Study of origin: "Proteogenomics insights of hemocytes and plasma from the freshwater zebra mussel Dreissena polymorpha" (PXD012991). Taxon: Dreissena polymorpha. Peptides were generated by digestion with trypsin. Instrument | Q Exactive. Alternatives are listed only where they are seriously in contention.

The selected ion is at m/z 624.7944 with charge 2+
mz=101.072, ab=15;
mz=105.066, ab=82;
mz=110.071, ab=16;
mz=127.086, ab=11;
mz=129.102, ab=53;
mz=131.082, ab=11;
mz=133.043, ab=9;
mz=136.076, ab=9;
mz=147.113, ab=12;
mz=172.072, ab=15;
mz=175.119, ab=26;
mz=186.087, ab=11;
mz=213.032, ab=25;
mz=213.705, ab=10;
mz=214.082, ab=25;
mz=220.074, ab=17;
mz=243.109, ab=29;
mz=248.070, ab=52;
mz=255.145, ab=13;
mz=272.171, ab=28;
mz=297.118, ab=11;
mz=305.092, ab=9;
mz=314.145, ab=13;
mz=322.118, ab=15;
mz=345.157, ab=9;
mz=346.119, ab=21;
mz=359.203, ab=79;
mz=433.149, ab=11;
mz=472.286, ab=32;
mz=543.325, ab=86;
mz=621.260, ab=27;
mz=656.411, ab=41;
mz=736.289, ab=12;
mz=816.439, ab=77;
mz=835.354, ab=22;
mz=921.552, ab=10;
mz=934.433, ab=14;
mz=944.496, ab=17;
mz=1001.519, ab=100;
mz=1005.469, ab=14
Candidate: SC(+57.02)GQC(+57.02)IAISPR
Certainty: 0.99
Mods: carbamidomethylation on C2 and carbamidomethylation on C5
Calculated mass: 1247.5751 Da
Precursor error: -0.7 ppm
Explained intensity: 60%
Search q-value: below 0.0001
From protein: PSI domain-containing protein (DPMN_036767, A0A9D4MA14)
Position in protein: 90-100
Precursor neutral mass: 1247.574 Da
Order taken from the database: S1-C2
Ion assignments:
mz=101.072, ab=15, annotation=imm. Q;
mz=105.066, ab=82, annotation=?;
mz=110.071, ab=16, annotation=?;
mz=127.086, ab=11, annotation=?;
mz=129.102, ab=53, annotation=?;
mz=131.082, ab=11, annotation=?;
mz=133.043, ab=9, annotation=imm. C(cam);
mz=136.076, ab=9, annotation=?;
mz=147.113, ab=12, annotation=?;
mz=172.072, ab=15, annotation=?;
mz=175.119, ab=26, annotation=y1;
mz=186.087, ab=11, annotation=internal GQ;
mz=213.032, ab=25, annotation=?;
mz=213.705, ab=10, annotation=?;
mz=214.082, ab=25, annotation=?;
mz=220.074, ab=17, annotation=a2;
mz=243.109, ab=29, annotation=?;
mz=248.070, ab=52, annotation=b2;
mz=255.145, ab=13, annotation=y2-17;
mz=272.171, ab=28, annotation=y2;
mz=297.118, ab=11, annotation=?;
mz=305.092, ab=9, annotation=b3;
mz=314.145, ab=13, annotation=?;
mz=322.118, ab=15, annotation=?;
mz=345.157, ab=9, annotation=internal C(+57.02)IA;
mz=346.119, ab=21, annotation=internal C(+57.02)GQ;
mz=359.203, ab=79, annotation=y3;
mz=433.149, ab=11, annotation=b4;
mz=472.286, ab=32, annotation=y4;
mz=543.325, ab=86, annotation=y5;
mz=621.260, ab=27, annotation=?;
mz=656.411, ab=41, annotation=y6;
mz=736.289, ab=12, annotation=?;
mz=816.439, ab=77, annotation=y7;
mz=835.354, ab=22, annotation=?;
mz=921.552, ab=10, annotation=?;
mz=934.433, ab=14, annotation=?;
mz=944.496, ab=17, annotation=y8;
mz=1001.519, ab=100, annotation=y9;
mz=1005.469, ab=14, annotation=?